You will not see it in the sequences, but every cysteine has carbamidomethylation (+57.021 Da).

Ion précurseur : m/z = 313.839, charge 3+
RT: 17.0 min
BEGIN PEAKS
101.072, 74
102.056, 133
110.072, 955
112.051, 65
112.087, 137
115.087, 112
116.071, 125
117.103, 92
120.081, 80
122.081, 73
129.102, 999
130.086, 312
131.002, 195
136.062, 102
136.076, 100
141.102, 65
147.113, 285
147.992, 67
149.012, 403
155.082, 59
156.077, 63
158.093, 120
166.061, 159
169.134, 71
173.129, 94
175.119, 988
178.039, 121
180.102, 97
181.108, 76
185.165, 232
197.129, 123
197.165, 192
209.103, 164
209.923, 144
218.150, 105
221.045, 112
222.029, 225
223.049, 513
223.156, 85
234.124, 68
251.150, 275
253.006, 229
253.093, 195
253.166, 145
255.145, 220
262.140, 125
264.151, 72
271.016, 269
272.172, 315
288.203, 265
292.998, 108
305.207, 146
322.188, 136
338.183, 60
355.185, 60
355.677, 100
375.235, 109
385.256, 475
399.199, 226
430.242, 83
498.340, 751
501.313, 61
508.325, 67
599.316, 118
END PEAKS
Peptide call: IHAENSIR
Estimated confidence: 90%
Cleavages seen: 5 of 7 | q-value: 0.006 | Observed mass: 938.495 Da | Order taken from the database: I1-H2, E4-N5
Fragment ions:
mz,ion
175.119,y1
110.072,immonium H
251.150,b2
288.203,y2
112.087,immonium R-NH3
322.188,b3
102.056,immonium E
158.093,y1-NH3
375.235,y3
223.156,a2

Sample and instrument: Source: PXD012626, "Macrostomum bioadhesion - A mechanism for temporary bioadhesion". Sample species: Macrostomum lignano. Conditions of this sample: strain: DV1. Proteins were digested with trypsin. Mass spectrometer Q Exactive, fragmentation HCD.